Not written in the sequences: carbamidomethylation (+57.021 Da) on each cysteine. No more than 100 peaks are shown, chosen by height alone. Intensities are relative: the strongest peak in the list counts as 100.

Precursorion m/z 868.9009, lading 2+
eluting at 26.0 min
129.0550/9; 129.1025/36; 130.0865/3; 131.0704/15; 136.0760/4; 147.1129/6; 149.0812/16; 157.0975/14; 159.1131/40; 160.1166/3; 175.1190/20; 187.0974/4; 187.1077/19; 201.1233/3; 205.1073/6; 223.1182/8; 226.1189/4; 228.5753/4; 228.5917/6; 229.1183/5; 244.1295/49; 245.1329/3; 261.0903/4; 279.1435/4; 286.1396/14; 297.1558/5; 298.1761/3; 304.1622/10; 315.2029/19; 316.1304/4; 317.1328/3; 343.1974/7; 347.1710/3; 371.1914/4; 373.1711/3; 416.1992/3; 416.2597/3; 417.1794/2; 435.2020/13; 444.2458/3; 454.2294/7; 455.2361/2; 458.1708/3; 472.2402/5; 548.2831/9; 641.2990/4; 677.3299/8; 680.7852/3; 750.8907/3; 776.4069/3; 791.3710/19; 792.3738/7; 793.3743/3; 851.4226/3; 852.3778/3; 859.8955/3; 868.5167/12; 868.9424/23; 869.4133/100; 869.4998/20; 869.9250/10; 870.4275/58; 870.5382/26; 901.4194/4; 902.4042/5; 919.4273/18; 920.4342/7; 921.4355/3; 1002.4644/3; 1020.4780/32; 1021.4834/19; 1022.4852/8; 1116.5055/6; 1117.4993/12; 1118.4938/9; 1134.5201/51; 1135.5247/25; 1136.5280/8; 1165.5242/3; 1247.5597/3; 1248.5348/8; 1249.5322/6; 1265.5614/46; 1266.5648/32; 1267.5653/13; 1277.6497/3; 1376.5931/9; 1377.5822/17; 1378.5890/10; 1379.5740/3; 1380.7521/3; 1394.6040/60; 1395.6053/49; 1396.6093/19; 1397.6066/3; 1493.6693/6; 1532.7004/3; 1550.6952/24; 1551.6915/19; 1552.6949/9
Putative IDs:
  SVGVEMNTQNELMER - firm, 99%
PTMs: none; Elemental formula: C69H117N21O27S2; Calculated mass: 1735.7869 Da; Precursor error: +0.2 ppm; Intensity explained: 69%; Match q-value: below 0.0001; Protein match: CDK5 regulatory subunit-associated protein 2 (CDK5RAP2, Q96SN8); Stretches of unproven order: S1-V2
Fragment ions: 175.1190 y1; 304.1622 y2; 435.2020 y3; 548.2831 y4; 677.3299 y5; 791.3710 y6; 919.4273 y7; 1020.4780 y8; 1134.5201 y9; 1265.5614 y10; 1394.6040 y11; 1493.6693 y12; 1550.6952 y13; 187.1077 b2; 244.1295 b3; 343.1974 b4; 472.2402 b5; 901.4194 y7-H2O; 902.4042 y7-NH3; 1002.4644 y8-H2O; 1116.5055 y9-H2O; 1117.4993 y9-NH3; 1247.5597 y10-H2O; 1248.5348 y10-NH3; 1376.5931 y11-H2O; 1377.5822 y11-NH3; 226.1189 b3-H2O; 454.2294 b5-H2O; 159.1131 a2; 315.2029 a4; 444.2458 a5; 859.8955 precursor-H2O++; 129.1025 internal VG-CO; 157.0975 internal VG; 201.1233 internal VE-CO; 229.1183 internal VE; 245.1329 internal LM; 261.0903 internal EM; 286.1396 internal GVE; 417.1794 internal GVEM; 160.1166 a2 isotope; 455.2361 b5-H2O isotope; 792.3738 y6 isotope; 793.3743 y6 2nd isotope; 920.4342 y7 isotope; 921.4355 y7 2nd isotope; 1021.4834 y8 isotope; 1022.4852 y8 2nd isotope; 1118.4938 y9-NH3 isotope; 1135.5247 y9 isotope; 1136.5280 y9 2nd isotope; 1249.5322 y10-NH3 isotope; 1266.5648 y10 isotope; 1267.5653 y10 2nd isotope; 1378.5890 y11-NH3 isotope; 1395.6053 y11 isotope; 1396.6093 y11 2nd isotope; 1397.6066 y11 3rd isotope; 1551.6915 y13 isotope; 1552.6949 y13 2nd isotope

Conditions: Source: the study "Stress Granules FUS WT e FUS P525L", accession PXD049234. Origin (species): Homo sapiens. Sample conditions: material: stress granule immunoprecipitate; genotype: FUS wild type; treatment: anti-GFP pull-down (GFP-G3BP1); stress: sodium arsenite 0.5 mM. Digestion: trypsin. Fragmentation: HCD; instrument: Orbitrap Exploris 480.